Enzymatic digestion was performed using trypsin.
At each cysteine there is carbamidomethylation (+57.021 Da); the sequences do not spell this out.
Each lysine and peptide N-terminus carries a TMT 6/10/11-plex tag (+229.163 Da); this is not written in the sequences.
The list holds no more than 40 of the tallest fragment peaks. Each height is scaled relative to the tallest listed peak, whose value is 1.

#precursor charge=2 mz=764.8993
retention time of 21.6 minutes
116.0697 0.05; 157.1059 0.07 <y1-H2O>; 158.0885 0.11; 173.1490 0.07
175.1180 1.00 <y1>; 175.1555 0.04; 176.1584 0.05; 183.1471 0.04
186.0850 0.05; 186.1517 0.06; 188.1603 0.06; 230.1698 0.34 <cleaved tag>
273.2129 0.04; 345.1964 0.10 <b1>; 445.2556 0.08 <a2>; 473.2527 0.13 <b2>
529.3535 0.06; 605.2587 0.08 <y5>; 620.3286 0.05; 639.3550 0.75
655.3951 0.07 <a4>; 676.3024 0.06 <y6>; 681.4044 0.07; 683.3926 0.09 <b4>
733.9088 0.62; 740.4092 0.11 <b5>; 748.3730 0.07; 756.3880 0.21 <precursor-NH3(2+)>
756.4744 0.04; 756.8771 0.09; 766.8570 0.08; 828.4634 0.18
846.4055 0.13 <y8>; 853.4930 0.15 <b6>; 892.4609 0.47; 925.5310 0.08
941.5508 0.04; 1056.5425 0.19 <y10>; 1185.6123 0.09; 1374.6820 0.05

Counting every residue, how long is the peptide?
12 residues.

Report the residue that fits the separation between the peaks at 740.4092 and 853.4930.
The residue mass of leucine or isoleucine (L/I) is 113.0841, which matches the gap of 113.0838.

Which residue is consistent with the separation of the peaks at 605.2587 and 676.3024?
The residue mass of alanine (A) is 71.0371, which matches the gap of 71.0437.

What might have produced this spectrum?
1. DQPLGIANNSDR: 0.99

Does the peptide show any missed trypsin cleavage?
Count: 0.

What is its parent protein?
ARM repeat-containing protein (HaLaN_21436, A0A699ZVZ4, Haematococcus lacustris), residues 209 to 220.

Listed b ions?
b1, b2, b4, b5 and b6.